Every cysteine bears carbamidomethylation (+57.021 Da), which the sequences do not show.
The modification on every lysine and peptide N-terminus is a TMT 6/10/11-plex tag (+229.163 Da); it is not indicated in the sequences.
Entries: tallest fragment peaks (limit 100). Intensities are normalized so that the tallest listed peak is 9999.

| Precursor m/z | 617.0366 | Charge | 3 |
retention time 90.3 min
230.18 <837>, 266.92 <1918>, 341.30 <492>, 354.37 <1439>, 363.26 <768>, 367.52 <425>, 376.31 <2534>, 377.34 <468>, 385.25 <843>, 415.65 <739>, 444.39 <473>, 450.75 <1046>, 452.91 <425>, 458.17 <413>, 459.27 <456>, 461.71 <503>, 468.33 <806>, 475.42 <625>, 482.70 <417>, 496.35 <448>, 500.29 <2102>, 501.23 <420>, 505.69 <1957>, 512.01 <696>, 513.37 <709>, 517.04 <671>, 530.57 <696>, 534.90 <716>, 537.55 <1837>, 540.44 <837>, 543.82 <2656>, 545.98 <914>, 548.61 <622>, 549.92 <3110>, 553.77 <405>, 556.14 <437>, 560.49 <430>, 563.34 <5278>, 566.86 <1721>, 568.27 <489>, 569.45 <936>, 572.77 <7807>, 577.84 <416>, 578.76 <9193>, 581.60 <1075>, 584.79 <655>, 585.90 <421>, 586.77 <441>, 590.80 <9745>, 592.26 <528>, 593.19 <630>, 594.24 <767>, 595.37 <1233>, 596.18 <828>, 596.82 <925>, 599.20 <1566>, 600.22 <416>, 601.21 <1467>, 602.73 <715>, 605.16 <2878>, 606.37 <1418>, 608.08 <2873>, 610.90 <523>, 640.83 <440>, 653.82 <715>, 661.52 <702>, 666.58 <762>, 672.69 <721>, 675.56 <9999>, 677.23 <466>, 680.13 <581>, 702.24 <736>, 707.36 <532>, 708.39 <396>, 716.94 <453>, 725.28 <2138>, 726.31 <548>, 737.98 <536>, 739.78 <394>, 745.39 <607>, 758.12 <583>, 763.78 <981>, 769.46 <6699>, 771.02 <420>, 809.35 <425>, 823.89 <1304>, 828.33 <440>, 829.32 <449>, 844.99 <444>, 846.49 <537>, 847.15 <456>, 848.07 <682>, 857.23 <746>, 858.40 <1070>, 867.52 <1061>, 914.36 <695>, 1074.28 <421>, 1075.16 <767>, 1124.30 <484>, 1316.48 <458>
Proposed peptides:
#1 GIHTSPLGKPSLSP: 0.99
PTMs: only the fixed ones
Theoretical neutral mass: 1848.0875 Da
Explained intensity: 30%
Bonds covered: 6 of 13
Neutral mass: 1848.088 Da
Order not fixed by the main ion series: G1-H3, T4-S5, P6-L7, G8-K9, P10-L12
Matched peaks: 385.25: y(4)-H2O, 450.75: b(9)^3, 468.33: b(7)^2, 500.29: y(5), 501.23: y(5) 13C, 537.55: b(3), 549.92: b(12)^3, 563.34: y(9)^2, 578.76: b(13)^3, 675.56: b(9)^2, 725.28: b(5) or y(12)^2, 823.89: b(12)^2, 867.52: b(13)^2

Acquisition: Sample origin: Homo sapiens. Sample details: run type: fraction series; material: hiPSC-derived pancreatic endocrine cells and adult pancreatic islets (mixed in TMT pool); extract: basic pH reversed-phase peptide fraction. The digesting enzyme was trypsin. Fragmentation was carried out by CID, with Orbitrap Fusion as the instrument. Fragment m/z values are accurate only to about 0.5.